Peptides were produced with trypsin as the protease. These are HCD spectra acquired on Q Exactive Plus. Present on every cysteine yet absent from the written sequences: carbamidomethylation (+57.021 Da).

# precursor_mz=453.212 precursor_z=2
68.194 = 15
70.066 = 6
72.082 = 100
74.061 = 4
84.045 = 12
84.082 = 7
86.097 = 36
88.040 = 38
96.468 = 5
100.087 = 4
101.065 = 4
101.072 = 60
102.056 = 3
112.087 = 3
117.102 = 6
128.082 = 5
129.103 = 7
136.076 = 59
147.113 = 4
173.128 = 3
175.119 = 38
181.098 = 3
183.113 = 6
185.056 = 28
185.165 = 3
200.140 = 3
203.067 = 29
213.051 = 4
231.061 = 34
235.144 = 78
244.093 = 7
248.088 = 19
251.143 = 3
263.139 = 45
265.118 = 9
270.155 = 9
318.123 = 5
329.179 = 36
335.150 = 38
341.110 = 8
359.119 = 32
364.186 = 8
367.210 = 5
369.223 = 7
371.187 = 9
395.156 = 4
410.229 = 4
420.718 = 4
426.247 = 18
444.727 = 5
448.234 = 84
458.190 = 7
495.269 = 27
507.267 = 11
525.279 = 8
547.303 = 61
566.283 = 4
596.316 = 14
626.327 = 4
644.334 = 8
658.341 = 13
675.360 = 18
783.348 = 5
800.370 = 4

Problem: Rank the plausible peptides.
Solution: DDQVICR, high

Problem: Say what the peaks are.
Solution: Imm-V (72.082), Imm-Q-NH3 (84.045), Imm-L/I (86.097), a1 (88.040), Imm-Q (101.072), Imm-R-NH3 (112.087), y1 (175.119), a2 (203.067), b2-H2O (213.051), b2 (231.061), internal DQ (244.093), y2-NH3 (318.123), y2 (335.150), b3-H2O (341.110), b3 (359.119), y3 (448.234), b4 (458.190), y4 (547.303), y5-NH3 (658.341), y5 (675.360)

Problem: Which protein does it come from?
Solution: Uncharacterized protein (WBGene00104946, A0A8R1YFW3, Pristionchus pacificus), residues 209 to 215.